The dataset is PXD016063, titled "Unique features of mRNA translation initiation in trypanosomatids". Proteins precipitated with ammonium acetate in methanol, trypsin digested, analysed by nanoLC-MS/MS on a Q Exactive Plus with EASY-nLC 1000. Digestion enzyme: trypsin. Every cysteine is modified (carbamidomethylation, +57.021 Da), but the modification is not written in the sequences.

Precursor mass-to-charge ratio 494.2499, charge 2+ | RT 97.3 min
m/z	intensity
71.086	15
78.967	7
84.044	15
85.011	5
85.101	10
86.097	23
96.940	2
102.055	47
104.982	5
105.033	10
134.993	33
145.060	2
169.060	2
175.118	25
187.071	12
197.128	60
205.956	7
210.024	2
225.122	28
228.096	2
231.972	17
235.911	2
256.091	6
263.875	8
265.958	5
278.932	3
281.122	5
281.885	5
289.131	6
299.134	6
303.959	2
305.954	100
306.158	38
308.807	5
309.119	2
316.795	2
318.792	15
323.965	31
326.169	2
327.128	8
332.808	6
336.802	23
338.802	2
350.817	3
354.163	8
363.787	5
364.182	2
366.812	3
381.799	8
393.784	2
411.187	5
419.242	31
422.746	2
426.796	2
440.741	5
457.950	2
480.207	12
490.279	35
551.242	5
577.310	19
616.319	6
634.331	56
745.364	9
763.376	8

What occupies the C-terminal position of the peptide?
Arginine [R].

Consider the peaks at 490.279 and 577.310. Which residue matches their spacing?
The residue matching the gap of 87.031 is serine (S), residue mass 87.032.

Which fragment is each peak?
175.118 → y1
306.158 → y2
419.242 → y3
490.279 → y4
577.310 → y5
634.331 → y6
763.376 → y7
225.122 → b2
354.163 → b3
411.187 → b4
289.131 → y2-NH3
616.319 → y6-H2O
745.364 → y7-H2O
480.207 → b5-H2O
551.242 → b6-H2O
84.044 → a1
197.128 → a2
326.169 → a3
145.060 → internal GS
169.060 → internal EG-H2O
187.071 → internal EG
86.097 → imm. L/I
102.055 → imm. E

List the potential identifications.
* [Gln->pyro-Glu]-QLEGSAIMR 99%